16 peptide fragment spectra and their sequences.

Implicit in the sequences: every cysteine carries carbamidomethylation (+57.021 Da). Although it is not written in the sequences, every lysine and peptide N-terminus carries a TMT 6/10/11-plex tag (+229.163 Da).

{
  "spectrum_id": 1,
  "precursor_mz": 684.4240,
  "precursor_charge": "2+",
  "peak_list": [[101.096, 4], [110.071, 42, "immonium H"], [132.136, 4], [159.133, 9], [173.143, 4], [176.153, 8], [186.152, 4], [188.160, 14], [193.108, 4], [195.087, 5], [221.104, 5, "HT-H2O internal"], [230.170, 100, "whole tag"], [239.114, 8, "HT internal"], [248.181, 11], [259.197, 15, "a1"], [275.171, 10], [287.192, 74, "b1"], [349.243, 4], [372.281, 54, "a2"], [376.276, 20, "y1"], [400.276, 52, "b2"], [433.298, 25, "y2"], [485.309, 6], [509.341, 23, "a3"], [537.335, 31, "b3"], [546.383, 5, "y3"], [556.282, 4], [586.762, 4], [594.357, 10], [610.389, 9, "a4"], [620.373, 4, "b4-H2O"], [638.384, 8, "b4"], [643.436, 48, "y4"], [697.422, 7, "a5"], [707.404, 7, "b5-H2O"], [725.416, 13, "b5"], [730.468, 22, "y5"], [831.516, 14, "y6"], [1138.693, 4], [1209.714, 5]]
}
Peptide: GIHTSPLGK
P(correct): 99%
Also possible: nothing close
PTMs: only the fixed ones | Elemental formula: C56[13C]8H108N14[15N]2O16 | Matched intensity: 84% | From protein: Isoform 2 of Fibrinogen alpha chain (FGA, P02671-2) | Species: Homo sapiens

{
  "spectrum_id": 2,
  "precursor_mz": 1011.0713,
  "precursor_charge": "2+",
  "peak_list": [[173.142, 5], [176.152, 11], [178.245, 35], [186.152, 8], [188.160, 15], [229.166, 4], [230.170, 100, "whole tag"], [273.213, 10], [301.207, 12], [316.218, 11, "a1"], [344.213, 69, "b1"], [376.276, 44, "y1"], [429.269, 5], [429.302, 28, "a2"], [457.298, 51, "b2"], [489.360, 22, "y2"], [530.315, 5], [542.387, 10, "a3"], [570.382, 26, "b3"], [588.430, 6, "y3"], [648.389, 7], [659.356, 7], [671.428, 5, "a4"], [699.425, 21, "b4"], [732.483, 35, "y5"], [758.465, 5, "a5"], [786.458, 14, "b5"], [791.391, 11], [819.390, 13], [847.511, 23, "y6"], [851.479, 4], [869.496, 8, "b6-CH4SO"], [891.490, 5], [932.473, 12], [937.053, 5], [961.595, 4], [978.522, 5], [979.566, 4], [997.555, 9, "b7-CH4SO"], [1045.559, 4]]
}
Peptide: NLIESM[+15.9949]QIN[+0.9840]GSVLK
P(correct): 90%
Also possible: nothing close
PTMs: oxidation on M6 and deamidation on N9 | Elemental formula: C82[13C]8H155N19[15N]2O28S | Matched intensity: 72% | From protein: Trifunctional purine biosynthetic protein adenosine-3 (GART, P22102) | Species: Homo sapiens

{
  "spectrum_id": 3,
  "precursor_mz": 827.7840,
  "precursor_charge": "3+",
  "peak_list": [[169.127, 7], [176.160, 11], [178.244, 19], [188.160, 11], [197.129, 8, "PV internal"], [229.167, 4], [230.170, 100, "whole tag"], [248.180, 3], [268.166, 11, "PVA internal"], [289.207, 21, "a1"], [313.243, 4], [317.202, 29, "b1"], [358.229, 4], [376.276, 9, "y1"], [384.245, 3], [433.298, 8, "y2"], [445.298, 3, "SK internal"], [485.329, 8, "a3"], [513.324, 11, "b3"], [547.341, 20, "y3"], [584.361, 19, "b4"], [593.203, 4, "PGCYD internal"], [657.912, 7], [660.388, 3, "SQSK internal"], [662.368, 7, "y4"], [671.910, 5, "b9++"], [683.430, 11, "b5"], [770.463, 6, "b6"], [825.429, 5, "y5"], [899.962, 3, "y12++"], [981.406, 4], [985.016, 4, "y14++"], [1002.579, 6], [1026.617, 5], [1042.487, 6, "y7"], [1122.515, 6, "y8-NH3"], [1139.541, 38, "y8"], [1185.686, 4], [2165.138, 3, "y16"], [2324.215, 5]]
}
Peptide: SPVAVSQSKPGCYDNGK
P(correct): 99%
Also possible: nothing close
PTMs: only the fixed ones | Elemental formula: C99[13C]12H180N25[15N]3O33S | Matched intensity: 78% | From protein: Fibronectin (FN1, P02751) | Species: Homo sapiens

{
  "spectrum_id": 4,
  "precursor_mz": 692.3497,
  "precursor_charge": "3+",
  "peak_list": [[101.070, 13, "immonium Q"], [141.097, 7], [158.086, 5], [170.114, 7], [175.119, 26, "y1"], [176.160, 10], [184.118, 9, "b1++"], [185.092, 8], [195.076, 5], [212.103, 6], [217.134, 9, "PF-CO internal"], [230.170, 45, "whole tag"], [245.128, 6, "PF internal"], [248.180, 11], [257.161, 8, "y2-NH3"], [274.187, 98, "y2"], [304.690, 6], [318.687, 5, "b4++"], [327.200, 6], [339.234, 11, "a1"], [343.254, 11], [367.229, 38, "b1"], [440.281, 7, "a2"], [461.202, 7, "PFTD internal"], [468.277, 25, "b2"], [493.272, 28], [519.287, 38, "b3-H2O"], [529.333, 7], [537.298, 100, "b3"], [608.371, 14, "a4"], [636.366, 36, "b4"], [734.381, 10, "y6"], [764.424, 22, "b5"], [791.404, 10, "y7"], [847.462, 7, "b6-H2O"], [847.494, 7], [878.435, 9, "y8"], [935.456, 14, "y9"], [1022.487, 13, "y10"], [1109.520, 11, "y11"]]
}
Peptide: HTS[-18.0106]VQTTSSGSGPFTDVR
P(correct): 90%
Also possible: nothing close
PTMs: dehydration on S3 | Elemental formula: C85[13C]4H140N25[15N]O31 | Matched intensity: 83% | From protein: Fibronectin (FN1, P02751) | Species: Homo sapiens

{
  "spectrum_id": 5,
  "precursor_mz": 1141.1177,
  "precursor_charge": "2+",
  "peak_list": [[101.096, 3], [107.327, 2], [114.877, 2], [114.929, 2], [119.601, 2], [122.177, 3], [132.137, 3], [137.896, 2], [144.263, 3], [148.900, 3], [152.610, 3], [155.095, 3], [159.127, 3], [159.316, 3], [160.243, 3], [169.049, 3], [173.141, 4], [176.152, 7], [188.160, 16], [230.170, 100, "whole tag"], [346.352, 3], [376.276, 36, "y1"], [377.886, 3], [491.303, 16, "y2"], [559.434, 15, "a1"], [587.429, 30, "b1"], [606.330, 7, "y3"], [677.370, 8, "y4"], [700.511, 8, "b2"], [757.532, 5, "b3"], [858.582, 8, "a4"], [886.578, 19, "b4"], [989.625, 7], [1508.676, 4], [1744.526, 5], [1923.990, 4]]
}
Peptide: KLGEMWNNTAADDK via the M+1 peak
P(correct): 99%
Also possible: nothing close
PTMs: only the fixed ones | Elemental formula: C91[13C]12H165N22[15N]3O30S | Matched intensity: 73%

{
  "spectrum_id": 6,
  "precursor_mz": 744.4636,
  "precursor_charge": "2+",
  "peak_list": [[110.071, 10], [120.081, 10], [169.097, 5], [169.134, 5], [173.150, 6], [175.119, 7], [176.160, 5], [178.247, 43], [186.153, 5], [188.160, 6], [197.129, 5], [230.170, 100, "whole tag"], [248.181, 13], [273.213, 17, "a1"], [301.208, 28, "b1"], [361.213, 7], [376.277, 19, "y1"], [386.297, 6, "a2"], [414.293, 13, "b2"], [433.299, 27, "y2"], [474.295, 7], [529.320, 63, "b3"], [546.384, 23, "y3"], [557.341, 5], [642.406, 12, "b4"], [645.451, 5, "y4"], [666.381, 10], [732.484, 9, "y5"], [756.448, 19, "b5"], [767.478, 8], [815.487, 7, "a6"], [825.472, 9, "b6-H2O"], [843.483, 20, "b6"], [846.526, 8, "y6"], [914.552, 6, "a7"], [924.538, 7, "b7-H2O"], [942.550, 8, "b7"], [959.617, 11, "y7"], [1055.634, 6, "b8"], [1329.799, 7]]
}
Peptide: ALDLNSVLGK
P(correct): 99%
Also possible: nothing close
PTMs: only the fixed ones | Elemental formula: C61[13C]8H120N14[15N]2O19 | Matched intensity: 72% | From protein: Aminoacyl tRNA synthase complex-interacting multifunctional protein 2 (AIMP2, Q13155) | Species: Homo sapiens

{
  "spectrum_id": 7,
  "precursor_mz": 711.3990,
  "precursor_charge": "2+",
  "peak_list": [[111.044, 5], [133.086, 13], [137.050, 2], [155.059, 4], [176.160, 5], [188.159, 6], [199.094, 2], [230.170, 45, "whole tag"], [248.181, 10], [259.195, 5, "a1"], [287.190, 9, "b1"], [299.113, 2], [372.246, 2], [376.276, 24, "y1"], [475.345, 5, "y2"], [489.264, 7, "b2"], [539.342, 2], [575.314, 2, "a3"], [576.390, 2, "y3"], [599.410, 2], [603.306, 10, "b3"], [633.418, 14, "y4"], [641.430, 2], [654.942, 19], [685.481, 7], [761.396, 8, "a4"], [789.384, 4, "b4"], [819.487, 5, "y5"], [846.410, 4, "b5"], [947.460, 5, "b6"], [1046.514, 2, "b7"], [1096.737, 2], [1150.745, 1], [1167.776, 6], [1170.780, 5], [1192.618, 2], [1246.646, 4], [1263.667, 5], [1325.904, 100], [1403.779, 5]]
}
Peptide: GW[+15.9949]NWGTVK
P(correct): 90%
Also possible: nothing close
PTMs: oxidation on W2 | Elemental formula: C61[13C]8H102N14[15N]2O16 | Matched intensity: 42% | From protein: FACT complex subunit SSRP1 (SSRP1, Q08945) | Species: Homo sapiens

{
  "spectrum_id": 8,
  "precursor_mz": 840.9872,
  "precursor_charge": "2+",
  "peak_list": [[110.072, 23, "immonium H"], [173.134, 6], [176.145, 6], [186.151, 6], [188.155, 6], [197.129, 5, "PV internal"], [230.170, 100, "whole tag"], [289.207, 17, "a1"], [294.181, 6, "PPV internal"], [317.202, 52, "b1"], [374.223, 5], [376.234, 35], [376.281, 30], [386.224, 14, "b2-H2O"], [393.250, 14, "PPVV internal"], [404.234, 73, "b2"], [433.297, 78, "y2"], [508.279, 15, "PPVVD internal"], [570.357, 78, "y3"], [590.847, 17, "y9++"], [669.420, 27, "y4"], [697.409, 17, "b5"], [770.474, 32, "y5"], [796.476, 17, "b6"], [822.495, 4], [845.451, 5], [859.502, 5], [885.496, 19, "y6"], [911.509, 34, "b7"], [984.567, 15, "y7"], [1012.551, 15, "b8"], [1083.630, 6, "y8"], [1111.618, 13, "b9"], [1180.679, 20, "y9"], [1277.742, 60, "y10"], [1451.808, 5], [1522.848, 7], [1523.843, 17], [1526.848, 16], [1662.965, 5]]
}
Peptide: SSPPVVDTVHGK
P(correct): 99%
Also possible: nothing close
PTMs: only the fixed ones | Elemental formula: C69[13C]8H127N17[15N]2O22 | Matched intensity: 83% | From protein: Liver carboxylesterase 1 (CES1, P23141) | Species: Homo sapiens

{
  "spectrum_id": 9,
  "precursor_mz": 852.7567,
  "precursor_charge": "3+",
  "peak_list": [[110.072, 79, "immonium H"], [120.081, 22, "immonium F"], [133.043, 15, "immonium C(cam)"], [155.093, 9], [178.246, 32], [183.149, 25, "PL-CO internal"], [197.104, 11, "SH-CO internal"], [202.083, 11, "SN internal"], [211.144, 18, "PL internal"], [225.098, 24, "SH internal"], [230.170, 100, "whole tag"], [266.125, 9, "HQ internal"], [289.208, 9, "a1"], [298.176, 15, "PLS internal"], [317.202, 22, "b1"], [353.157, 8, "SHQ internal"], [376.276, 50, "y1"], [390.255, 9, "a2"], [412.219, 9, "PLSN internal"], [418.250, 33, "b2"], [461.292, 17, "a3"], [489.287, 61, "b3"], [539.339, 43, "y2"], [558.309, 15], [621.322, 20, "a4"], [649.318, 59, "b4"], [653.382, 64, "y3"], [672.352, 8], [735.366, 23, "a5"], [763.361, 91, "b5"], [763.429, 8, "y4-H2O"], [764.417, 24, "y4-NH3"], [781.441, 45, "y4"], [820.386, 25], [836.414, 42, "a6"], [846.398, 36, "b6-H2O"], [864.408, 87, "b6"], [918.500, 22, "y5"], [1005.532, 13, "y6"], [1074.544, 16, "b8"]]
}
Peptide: STACNTPLSNFESHQNYK
P(correct): 99%
Also possible: nothing close
PTMs: only the fixed ones | Elemental formula: C104[13C]8H172N28[15N]2O36S | Matched intensity: 93% | From protein: Isoleucine--tRNA ligase, cytoplasmic (IARS1, P41252) | Species: Homo sapiens

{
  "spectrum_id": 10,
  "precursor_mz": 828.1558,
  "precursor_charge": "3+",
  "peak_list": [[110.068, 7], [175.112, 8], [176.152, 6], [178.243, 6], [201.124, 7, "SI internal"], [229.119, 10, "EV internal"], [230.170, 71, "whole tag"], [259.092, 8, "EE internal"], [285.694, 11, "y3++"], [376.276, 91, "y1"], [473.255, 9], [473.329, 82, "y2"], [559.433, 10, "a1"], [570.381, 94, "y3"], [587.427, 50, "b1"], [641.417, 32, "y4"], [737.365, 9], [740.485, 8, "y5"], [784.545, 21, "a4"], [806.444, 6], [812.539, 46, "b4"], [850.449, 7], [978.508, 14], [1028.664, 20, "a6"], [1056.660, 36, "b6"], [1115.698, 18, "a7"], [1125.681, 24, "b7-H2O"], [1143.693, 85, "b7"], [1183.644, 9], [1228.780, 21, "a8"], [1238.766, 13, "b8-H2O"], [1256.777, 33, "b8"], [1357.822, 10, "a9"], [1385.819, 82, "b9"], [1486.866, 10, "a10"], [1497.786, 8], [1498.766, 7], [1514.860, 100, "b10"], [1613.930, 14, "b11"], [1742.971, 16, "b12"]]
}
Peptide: KPGAPFSIEEVEVAPPK
P(correct): 99%
Also possible: nothing close
PTMs: only the fixed ones | Elemental formula: C107[13C]12H191N22[15N]3O31 | Matched intensity: 92% | From protein: Alcohol dehydrogenase 6 (ADH6, P28332) | Species: Homo sapiens

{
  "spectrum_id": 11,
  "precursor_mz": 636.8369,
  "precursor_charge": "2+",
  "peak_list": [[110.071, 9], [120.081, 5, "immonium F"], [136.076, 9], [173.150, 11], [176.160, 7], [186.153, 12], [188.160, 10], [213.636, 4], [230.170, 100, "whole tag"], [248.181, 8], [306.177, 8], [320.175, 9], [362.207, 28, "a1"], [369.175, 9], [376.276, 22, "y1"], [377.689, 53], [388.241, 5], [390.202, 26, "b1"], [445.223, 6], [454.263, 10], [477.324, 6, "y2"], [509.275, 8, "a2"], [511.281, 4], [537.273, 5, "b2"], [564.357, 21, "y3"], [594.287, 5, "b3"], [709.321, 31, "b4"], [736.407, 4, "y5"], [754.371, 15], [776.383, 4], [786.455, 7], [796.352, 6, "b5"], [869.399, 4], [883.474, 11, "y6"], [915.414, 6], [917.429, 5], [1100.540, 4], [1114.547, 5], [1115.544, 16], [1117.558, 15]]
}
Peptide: CFGDSTK
P(correct): 99%
Also possible: nothing close
PTMs: only the fixed ones | Elemental formula: C49[13C]8H91N11[15N]2O17S | Matched intensity: 52% | From protein: Methanethiol oxidase (SELENBP1, Q13228) | Species: Homo sapiens

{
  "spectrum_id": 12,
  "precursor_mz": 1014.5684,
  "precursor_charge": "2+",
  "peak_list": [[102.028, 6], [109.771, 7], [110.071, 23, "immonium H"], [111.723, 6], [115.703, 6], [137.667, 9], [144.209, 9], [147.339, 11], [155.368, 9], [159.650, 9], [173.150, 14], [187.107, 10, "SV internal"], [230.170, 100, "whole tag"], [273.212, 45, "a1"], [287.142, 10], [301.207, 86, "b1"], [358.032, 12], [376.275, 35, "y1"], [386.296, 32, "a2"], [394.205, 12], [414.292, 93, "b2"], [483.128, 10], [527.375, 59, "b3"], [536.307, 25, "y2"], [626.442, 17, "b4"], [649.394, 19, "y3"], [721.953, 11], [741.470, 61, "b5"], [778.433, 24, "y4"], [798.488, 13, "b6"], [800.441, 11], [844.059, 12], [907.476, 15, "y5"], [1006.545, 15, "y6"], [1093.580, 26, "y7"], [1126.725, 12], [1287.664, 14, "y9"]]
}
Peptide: AIIVDGHSVEELCK
P(correct): 99%
Also possible: nothing close
PTMs: only the fixed ones | Elemental formula: C83[13C]8H152N20[15N]2O27S | Matched intensity: 80% | From protein: Transketolase (TKT, P29401) | Species: Homo sapiens

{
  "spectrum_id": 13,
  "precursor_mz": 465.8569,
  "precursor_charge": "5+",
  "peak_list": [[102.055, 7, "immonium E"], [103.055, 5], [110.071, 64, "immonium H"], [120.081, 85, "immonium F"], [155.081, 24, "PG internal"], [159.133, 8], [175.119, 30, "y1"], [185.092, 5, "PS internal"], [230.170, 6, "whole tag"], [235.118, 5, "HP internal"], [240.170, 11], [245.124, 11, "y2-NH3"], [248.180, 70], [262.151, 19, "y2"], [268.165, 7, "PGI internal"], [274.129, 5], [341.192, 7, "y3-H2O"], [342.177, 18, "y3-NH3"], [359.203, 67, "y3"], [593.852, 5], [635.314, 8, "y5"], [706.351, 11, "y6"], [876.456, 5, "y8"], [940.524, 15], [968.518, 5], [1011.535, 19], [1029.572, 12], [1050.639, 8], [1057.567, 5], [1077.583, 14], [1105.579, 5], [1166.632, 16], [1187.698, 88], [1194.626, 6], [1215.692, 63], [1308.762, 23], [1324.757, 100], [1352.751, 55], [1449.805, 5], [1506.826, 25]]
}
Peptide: TKESSSHHPGIAEFPSR
P(correct): 90%
Also possible: nothing close
PTMs: only the fixed ones | Elemental formula: C96[13C]8H163N27[15N]2O31 | Matched intensity: 40% | From protein: Fibrinogen alpha chain (FGA, P02671) | Species: Homo sapiens

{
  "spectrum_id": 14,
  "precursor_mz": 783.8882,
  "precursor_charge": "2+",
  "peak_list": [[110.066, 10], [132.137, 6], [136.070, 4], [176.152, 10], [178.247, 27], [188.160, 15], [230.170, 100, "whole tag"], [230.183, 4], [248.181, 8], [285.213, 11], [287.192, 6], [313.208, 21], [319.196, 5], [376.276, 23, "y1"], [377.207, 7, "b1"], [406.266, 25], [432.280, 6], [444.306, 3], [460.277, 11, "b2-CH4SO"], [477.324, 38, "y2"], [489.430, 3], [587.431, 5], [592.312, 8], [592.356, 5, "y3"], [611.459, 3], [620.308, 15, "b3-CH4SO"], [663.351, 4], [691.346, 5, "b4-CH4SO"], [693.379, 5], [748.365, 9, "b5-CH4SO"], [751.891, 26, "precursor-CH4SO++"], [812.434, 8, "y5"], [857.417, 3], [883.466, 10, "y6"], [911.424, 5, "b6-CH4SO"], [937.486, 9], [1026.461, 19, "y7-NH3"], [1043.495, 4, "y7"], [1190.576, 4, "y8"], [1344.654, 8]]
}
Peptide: M[+15.9949]FCAGYDTK
P(correct): 99%
Also possible: nothing close
PTMs: oxidation on M1 | Elemental formula: C63[13C]8H109N13[15N]2O20S2 | Matched intensity: 58% | From protein: Coagulation factor X (F10, P00742) | Species: Homo sapiens

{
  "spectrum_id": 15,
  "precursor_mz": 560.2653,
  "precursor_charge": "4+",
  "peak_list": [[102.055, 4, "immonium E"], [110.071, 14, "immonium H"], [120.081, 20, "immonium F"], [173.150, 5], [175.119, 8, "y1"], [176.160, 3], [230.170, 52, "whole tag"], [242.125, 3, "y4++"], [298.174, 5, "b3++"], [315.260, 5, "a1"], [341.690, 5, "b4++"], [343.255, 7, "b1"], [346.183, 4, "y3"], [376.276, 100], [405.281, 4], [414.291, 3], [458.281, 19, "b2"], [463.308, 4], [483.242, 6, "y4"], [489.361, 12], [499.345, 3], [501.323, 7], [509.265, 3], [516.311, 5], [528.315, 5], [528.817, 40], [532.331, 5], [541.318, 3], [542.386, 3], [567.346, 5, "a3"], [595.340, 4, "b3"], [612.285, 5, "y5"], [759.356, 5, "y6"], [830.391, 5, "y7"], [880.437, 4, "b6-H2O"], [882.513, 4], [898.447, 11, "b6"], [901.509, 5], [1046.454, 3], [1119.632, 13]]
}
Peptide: LDHSTDFFSEAFEHNGR
P(correct): 99%
Also possible: nothing close
PTMs: only the fixed ones | Elemental formula: C96[13C]4H141N26[15N]O32 | Matched intensity: 46% | From protein: 1,4-alpha-glucan-branching enzyme (GBE1, Q04446) | Species: Homo sapiens

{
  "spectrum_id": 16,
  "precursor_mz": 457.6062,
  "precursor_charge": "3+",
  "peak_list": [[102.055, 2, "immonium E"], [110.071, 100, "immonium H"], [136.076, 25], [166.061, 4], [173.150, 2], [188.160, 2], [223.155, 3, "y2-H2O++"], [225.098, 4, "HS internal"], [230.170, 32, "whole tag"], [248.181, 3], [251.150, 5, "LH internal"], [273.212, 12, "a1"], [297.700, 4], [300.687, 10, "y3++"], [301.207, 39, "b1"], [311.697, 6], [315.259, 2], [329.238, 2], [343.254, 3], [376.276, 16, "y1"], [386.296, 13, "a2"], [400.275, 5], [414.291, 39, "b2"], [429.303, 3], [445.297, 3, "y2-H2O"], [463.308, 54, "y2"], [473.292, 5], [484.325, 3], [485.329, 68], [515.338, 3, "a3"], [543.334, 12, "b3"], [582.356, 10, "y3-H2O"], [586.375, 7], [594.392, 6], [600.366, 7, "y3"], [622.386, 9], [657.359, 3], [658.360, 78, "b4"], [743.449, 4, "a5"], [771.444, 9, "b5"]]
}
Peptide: ALEDLHSK
P(correct): 99%
Also possible: nothing close
PTMs: only the fixed ones | Elemental formula: C55[13C]8H105N13[15N]2O18 | Matched intensity: 74% | From protein: Aldehyde oxidase (AOX1, Q06278) | Species: Homo sapiens

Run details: The origin of the sample is Homo sapiens. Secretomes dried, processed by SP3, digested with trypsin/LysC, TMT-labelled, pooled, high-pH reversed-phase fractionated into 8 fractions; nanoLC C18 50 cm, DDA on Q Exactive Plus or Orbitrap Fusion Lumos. Enzyme: trypsin.